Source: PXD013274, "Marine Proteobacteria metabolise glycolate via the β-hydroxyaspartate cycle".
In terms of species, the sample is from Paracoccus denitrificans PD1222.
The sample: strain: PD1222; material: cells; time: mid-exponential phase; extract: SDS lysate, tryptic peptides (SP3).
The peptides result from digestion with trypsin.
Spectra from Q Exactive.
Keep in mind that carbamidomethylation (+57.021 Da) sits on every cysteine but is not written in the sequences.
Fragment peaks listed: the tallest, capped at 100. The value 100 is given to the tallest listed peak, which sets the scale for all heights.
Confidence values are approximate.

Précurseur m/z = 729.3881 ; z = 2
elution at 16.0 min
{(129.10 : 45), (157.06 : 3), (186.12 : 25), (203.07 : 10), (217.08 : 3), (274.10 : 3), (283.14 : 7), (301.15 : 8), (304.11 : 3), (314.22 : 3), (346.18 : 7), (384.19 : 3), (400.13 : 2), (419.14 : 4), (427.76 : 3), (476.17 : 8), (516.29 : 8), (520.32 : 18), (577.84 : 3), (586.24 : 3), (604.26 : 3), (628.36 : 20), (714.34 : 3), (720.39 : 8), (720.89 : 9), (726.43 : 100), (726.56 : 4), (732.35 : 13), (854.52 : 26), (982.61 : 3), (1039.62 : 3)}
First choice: SDTDGKKPLGLGGGR (secure, 99%)
Modifications: none
Elemental formula: C60H104N20O22
Calculated monoisotopic mass: 1456.7634 Da
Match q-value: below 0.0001
Protein match: Translation initiation factor IF-2 (infB, A1B587)
Protein positions: 2-16
Measured neutral mass: 1456.762 Da
Order not shown by the fragments: S1-D2, P8-L9, G10-L11, G12-R15
Interpreted peaks: 346.18 = y4; 516.29 = y6; 726.43 = y8; 854.52 = y9; 427.76 = y9^2+; 982.61 = y10; 1039.62 = y11; 520.32 = y11^2+; 577.84 = y12^2+; 628.36 = y13^2+; 203.07 = b2; 304.11 = b3; 419.14 = b4; 476.17 = b5; 604.26 = b6; 732.35 = b7; 586.24 = b6-H2O; 714.34 = b7-H2O; 720.39 = parent-H2O^2+; 720.89 = parent-NH3^2+; 186.12 = int GK; 217.08 = int DT; 274.10 = int TDG; 301.15 = int DGK; 314.22 = int GKK